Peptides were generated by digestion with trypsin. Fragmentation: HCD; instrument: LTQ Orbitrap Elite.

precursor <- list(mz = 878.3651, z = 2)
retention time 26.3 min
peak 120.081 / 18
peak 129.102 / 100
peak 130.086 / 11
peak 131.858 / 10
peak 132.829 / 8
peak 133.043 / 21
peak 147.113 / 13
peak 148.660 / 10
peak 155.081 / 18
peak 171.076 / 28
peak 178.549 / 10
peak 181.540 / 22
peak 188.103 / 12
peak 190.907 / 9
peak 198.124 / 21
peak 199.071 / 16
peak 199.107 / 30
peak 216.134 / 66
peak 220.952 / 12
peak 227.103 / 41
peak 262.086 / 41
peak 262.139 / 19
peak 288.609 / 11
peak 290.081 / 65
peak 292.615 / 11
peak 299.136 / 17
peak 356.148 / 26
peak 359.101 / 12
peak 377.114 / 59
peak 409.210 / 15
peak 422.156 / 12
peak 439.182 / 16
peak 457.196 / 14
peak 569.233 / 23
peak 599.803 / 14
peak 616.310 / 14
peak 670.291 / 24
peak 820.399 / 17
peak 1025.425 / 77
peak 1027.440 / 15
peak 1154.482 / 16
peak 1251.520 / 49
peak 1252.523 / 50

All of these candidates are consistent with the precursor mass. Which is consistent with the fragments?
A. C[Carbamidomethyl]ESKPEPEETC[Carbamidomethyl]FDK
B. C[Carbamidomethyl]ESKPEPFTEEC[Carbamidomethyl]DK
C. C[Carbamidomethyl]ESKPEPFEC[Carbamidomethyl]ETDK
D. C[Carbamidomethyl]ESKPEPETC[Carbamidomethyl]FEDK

A fits best. b and y ions matched in the spectrum: 10 for A, 7 for B, 7 for C and 7 for D.

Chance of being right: 99%
Marked peaks: 120.081 is Imm-F, 129.102 is y(1)-H2O, 130.086 is y(1)-NH3, 133.043 is a(1), 147.113 is y(1), 198.124 is int SK-H2O, 199.107 is int PE-CO, 216.134 is int SK, 227.103 is int PE, 262.086 is a(2), 262.139 is y(2), 290.081 is b(2), 356.148 is int EPE, 359.101 is b(3)-H2O, 377.114 is b(3), 409.210 is y(3), 457.196 is int PEET, 569.233 is y(4), 670.291 is y(5), 1025.425 is y(8), 1154.482 is y(9), 1251.520 is y(10), 1252.523 is y(10) M+1